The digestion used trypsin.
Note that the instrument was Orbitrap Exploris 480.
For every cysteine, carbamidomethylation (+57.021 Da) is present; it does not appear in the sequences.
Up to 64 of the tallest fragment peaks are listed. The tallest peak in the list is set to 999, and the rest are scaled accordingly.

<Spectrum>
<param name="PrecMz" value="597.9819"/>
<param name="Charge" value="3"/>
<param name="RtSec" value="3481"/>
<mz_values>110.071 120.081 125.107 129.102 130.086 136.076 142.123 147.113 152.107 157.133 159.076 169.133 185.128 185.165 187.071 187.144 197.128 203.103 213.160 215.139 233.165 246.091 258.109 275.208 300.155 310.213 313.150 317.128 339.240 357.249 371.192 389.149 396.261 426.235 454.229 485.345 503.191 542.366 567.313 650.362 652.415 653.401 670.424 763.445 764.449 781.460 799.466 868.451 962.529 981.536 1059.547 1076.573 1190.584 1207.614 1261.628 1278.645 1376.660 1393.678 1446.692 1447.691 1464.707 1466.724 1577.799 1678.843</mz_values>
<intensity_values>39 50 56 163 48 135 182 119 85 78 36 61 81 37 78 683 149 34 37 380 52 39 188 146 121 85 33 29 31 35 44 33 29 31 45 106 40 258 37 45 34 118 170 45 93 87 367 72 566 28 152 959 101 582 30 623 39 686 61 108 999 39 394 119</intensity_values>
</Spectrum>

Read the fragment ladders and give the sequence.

Taking the precursor at m/z 597.9819 with its charge of 3+, we get a neutral mass of 1790.924 Da.

We read the y series from the C-terminus, starting from water plus a proton (19.018):
y1 147.113: +128.095 = K
y2 275.208: +128.095 = K
y4 485.345: +210.137 = maybe L/I + P; order not shown
y5 542.366: +57.021 = G
y6 670.424: +128.058 = Q
y7 799.466: +129.042 = E
y8 962.529: +163.063 = Y
y9 1076.573: +114.044 = N
y10 1207.614: +131.041 = M
y11 1278.645: +71.031 = A
y12 1393.678: +115.033 = D
y13 1464.707: +71.029 = A
y14 1577.799: +113.092 = L/I
y15 1678.843: +101.044 = T
Remaining mass between the last y ion and MH+: 113.09 = L/I

Partial sequence: LTLADAMNYEQG<210.137>KK. L = Leu or Ile.

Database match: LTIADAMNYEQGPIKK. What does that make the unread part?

PI weighs 210.137, for the gap of 210.137.
Calculated mass 1790.924 Da; observed 1790.924 Da.

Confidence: 0.99
Fragment ions: y1-H2O (129.102), y1-NH3 (130.086), Y immonium (136.076), y1 (147.113), int(IA-CO) (157.133), int(AD-CO) (159.076), int(IA) (185.128), int(AD) (187.071), a2 (187.144), b2-H2O (197.128), b2 (215.139), int(MN) (246.091), int(EQ) (258.109), y2 (275.208), int(IAD) (300.155), b3-H2O (310.213), int(AMN) (317.128), int(PIK) (339.240), int(IADA) (371.192), int(ADAM) (389.149), int(GPIK) (396.261), y4 (485.345), y5 (542.366), b6-H2O (567.313), y6-NH3 (653.401), y6 (670.424), y7-H2O (781.460), y7 (799.466), y8 (962.529), y9-NH3 (1059.547), y9 (1076.573), y10-NH3 (1190.584), y10 (1207.614), y11-NH3 (1261.628), y11 (1278.645), y12-NH3 (1376.660), y12 (1393.678), y13-H2O (1446.692), y13-NH3 (1447.691), y13 (1464.707), y14 (1577.799), y15 (1678.843)